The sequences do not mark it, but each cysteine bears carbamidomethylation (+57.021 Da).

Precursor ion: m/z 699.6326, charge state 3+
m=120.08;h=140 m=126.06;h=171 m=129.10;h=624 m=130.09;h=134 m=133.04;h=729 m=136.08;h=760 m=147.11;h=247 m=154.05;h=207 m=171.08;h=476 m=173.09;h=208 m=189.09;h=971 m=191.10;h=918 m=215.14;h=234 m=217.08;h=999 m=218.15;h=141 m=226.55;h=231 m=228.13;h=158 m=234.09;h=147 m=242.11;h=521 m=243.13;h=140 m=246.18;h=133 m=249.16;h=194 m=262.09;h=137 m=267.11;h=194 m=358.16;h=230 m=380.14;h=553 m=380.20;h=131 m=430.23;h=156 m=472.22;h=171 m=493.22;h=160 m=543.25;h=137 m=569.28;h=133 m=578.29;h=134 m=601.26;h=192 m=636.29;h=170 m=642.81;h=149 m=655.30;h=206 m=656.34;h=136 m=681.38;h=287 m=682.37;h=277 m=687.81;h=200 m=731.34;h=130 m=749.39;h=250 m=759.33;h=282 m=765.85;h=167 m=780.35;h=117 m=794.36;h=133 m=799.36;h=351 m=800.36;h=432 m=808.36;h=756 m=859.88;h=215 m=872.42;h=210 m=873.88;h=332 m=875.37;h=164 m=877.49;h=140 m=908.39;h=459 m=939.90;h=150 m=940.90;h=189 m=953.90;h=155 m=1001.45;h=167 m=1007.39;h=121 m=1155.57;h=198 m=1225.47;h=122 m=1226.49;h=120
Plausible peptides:
#1 SEYIEHIEGRCPSGMCTA - confident
Chemical formula: C85H133N25O31S3
Theoretical neutral mass: 2095.8761 Da
Share of listed intensity explained: 55%
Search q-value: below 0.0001
Protein: NADH:ubiquinone oxidoreductase, NADH-binding (51 kD) subunit (Ferpe_0861, H9UBT2)
Residues: 557-574
Termini: one end was not made by the enzyme
What each peak is:
m=120.08;h=140 [?] m=126.06;h=171 [?] m=129.10;h=624 [?] m=130.09;h=134 [?] m=133.04;h=729 [imm(C(cam))] m=136.08;h=760 [imm(Y)] m=147.11;h=247 [?] m=154.05;h=207 [?] m=171.08;h=476 [?] m=173.09;h=208 [y2-H2O] m=189.09;h=971 [a2] m=191.10;h=918 [y2] m=215.14;h=234 [internal IE-CO] m=217.08;h=999 [b2] m=218.15;h=141 [?] m=226.55;h=231 [?] m=228.13;h=158 [?] m=234.09;h=147 [internal CT-CO] m=242.11;h=521 [internal PSG] m=243.13;h=140 [internal IE] m=246.18;h=133 [?] m=249.16;h=194 [?] m=262.09;h=137 [internal CT] m=267.11;h=194 [internal EH] m=358.16;h=230 [?] m=380.14;h=553 [b3] m=380.20;h=131 [internal IEH] m=430.23;h=156 [?] m=472.22;h=171 [?] m=493.22;h=160 [b4] m=543.25;h=137 [internal YIEH] m=569.28;h=133 [?] m=578.29;h=134 [?] m=601.26;h=192 [?] m=636.29;h=170 [?] m=642.81;h=149 [?] m=655.30;h=206 [?] m=656.34;h=136 [?] m=681.38;h=287 [?] m=682.37;h=277 [?] m=687.81;h=200 [b11^2+] m=731.34;h=130 [?] m=749.39;h=250 [?] m=759.33;h=282 [b6] m=765.85;h=167 [?] m=780.35;h=117 [?] m=794.36;h=133 [?] m=799.36;h=351 [b14-H2O^2+] m=800.36;h=432 [?] m=808.36;h=756 [b14^2+] m=859.88;h=215 [?] m=872.42;h=210 [b7] m=873.88;h=332 [b15^2+] m=875.37;h=164 [?] m=877.49;h=140 [?] m=908.39;h=459 [?] m=939.90;h=150 [?] m=940.90;h=189 [y16^2+] m=953.90;h=155 [b16^2+] m=1001.45;h=167 [b8] m=1007.39;h=121 [?] m=1155.57;h=198 [?] m=1225.47;h=122 [y11] m=1226.49;h=120 [?]

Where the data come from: The sample comes from Fervidobacterium pennivorans DSM 9078. Sample details: strain: DSM 9078; genome: CP003260. Cleaved with trypsin. Instrument = Orbitrap Exploris 480.